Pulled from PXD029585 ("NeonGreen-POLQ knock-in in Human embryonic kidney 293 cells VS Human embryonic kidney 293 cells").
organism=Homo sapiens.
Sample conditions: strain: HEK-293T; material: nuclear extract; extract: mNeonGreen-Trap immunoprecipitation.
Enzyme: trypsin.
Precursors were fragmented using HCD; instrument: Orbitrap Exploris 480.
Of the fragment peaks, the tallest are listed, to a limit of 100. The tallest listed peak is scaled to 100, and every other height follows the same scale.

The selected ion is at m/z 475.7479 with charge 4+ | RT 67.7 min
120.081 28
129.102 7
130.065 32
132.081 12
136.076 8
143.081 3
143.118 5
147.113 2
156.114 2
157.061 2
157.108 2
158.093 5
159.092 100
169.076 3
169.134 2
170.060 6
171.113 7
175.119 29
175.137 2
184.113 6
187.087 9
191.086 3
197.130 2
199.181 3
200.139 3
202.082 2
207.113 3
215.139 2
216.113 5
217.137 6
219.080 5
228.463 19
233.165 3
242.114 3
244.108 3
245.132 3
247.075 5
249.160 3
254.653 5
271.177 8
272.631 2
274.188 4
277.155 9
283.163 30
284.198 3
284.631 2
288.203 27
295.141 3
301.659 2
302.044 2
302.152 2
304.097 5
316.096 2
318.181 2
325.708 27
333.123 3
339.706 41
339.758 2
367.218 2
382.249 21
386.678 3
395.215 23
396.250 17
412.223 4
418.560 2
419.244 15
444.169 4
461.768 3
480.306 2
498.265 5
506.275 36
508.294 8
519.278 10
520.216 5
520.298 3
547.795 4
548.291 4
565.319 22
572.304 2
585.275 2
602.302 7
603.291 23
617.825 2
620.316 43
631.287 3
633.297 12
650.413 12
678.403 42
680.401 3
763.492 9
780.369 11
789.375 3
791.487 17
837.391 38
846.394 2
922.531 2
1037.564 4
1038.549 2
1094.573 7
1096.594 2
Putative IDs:
1. RTHLGLIMDGWNSMIR, firm, 99%
Mods: none | Elemental formula: C82H134N26O22S2 | Intensity explained: 65% | Protein: Phosphatidylinositol-3-phosphatase SAC1 (SACM1L, Q9NTJ5) | Protein positions: 465-480 | Protein's organism: Homo sapiens | Precursor neutral mass: 1898.962 Da | Stretches of unproven order: R1-H3
Peak identities: imm. W at 159.092; y5 at 620.316; b6 at 678.403; b6²⁺ at 339.706; y4 at 506.275; b5²⁺ at 283.163; y1 at 175.119; y2 at 288.203; y5-NH3 at 603.291; b3 at 395.215; b5 at 565.319; b7 at 791.487; b7²⁺ at 396.250; y3 at 419.244; a6 at 650.413; b9²⁺ at 519.278; a7 at 763.492; y2-NH3 at 271.177; b4 at 508.294; int(LG) at 171.113; b10 at 1094.573; y5-H2O at 602.302; int(IM-CO) at 217.137; b4²⁺ at 254.653; int(LG-CO) at 143.118; y1-NH3 at 158.093; int(MD) at 247.075; int(SM) at 219.080; int(GW-CO) at 216.113; int(MDG) at 304.097; b5-NH3 at 548.291; b10²⁺ at 547.795; b9 at 1037.564; int(GW) at 244.108; b8²⁺ at 461.768; int(LGL) at 284.198; int(SM-CO) at 191.086; int(IM) at 245.132; int(NSM) at 333.123; y6-NH3 at 789.375; y5-H2O²⁺ at 301.659; b8 at 922.531; a4 at 480.306; int(NS) at 202.082; y7-NH3 at 846.394; y1-H2O at 157.108; y5-NH3²⁺ at 302.152; a3 at 367.218